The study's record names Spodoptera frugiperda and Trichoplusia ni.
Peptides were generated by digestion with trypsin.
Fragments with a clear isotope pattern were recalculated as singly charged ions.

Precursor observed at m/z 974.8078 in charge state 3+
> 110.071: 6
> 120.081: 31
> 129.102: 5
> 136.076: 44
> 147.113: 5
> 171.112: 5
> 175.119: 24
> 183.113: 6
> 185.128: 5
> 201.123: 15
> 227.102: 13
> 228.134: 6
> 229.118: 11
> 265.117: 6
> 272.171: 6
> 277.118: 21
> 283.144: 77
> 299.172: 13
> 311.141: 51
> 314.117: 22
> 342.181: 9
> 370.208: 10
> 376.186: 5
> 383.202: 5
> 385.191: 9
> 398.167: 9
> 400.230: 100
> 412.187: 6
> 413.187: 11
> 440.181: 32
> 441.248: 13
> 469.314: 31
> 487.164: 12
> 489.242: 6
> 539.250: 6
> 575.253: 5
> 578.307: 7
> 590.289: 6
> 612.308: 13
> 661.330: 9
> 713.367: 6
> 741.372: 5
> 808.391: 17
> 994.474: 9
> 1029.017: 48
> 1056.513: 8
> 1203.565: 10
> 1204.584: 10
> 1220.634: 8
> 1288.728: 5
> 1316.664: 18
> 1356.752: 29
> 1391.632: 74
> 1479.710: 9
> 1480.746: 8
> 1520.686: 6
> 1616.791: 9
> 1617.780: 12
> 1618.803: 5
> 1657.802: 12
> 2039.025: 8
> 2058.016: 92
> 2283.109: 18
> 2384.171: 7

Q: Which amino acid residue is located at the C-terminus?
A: Arginine, i.e. R.

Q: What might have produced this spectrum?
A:
#1 YFEVTPEPPFVHYINTFQTPDPQR 0.99

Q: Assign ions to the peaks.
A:
ion	m/z
imm(H)	110.071
imm(F)	120.081
imm(Y)	136.076
y1	175.119
int VT-H2O	183.113
int VT	201.123
int PE	227.102
int IN	228.134
int EV	229.118
int FE	277.118
a2	283.144
b2	311.141
int PPF	342.181
int FEV	376.186
y3-NH3	383.202
y3	400.230
a3	412.187
b3	440.181
int PPFV	441.248
b4	539.250
int PPFVH	578.307
y5	612.308
y6	713.367
int PPFVHY	741.372
y17(2+)	1029.017
y10	1203.565
b20(2+)	1204.584
y11	1316.664
y12	1479.710
y13	1616.791
y17-H2O	2039.025
y19	2283.109
y20	2384.171

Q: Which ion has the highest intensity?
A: At m/z 400.230: y3, corresponding to the last 3 residues (PQR), charge 1+.

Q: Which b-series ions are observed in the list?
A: b2, b3, b4 and b20.

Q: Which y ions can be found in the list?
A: y1, y3, y5, y6, y10, y11, y12, y13, y17, y19 and y20.